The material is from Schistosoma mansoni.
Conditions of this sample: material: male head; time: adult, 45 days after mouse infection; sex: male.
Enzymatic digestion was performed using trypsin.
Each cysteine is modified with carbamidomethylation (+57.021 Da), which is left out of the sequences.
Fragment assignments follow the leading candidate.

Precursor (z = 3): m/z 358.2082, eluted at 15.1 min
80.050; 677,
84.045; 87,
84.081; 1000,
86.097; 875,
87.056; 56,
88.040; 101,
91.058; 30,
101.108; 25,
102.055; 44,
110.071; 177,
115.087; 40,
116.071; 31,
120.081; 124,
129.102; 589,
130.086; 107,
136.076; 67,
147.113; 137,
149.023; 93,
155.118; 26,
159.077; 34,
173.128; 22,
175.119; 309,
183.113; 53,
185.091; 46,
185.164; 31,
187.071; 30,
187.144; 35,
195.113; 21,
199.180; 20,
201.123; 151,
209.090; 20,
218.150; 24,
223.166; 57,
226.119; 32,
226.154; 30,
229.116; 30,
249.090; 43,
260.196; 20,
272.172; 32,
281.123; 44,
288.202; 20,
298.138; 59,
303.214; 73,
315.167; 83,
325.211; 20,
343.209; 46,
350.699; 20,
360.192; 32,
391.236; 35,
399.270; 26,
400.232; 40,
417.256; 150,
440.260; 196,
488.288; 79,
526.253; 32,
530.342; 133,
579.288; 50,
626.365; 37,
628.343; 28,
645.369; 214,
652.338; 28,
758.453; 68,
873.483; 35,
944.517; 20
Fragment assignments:
y1 175.12
y2 303.21
y3 417.26
y4 530.34
y5 645.37
y6 758.45
y7 873.48
y8 944.52
b3 315.17
y3-NH3 400.23
y5-NH3 628.34
b2-NH3 183.11
b3-NH3 298.14
b5-NH3 526.25
a1 101.11
imm. K-NH3 84.08
imm. L/I 86.10
imm. N 87.06
imm. D 88.04
Best match: KADIDLNKR
Confidence: 0.99
Modifications: none
Elemental formula: C45H81N15O15
Monoisotopic mass: 1071.6037 Da
Precursor mass error: -0.8 ppm
Bonds covered: 8 of 8
Protein: Small ribosomal subunit protein uS13 (G4VH28)
Organism: Schistosoma mansoni
Measured neutral mass: 1071.603 Da
Order not fixed by the main ion series: none